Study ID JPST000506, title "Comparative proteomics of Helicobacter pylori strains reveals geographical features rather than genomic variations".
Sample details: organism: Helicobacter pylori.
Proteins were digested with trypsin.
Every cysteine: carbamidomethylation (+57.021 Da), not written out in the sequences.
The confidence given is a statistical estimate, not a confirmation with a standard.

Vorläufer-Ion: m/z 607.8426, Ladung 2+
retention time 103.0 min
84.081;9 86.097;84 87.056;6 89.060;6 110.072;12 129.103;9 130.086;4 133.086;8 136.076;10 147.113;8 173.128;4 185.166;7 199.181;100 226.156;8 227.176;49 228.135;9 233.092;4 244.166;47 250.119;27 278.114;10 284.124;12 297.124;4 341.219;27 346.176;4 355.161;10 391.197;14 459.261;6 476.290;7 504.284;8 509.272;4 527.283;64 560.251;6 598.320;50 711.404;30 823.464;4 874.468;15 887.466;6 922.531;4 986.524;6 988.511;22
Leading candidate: LLNYIAPGEPK
Confidence in the match: 0.99
Mods: none
Molecular formula: C57H91N13O16
Monoisotopic mass: 1213.6707 Da
Error: -0.0 ppm
Intensity explained: 89%
Bonds covered: 7 of 10
Source protein: Motility protein A (motA, P65410)
Location: 241-251
Taxon: Helicobacter pylori
Peak labels: 147.11 [y1]; 244.17 [y2]; 527.28 [y5]; 598.32 [y6]; 711.40 [y7]; 874.47 [y8]; 988.51 [y9]; 227.18 [b2]; 341.22 [b3]; 504.28 [b4]; 129.10 [y1-H2O]; 130.09 [y1-NH3]; 226.16 [y2-H2O]; 509.27 [y5-H2O]; 199.18 [a2]; 476.29 [a4]; 228.14 [internal LN]; 250.12 [internal NY-CO]; 278.11 [internal NY]; 284.12 [internal PGE]; 355.16 [internal APGE]; 391.20 [internal LNY]; 84.08 [imm K-NH3]; 86.10 [imm L/I]; 87.06 [imm N]; 136.08 [imm Y]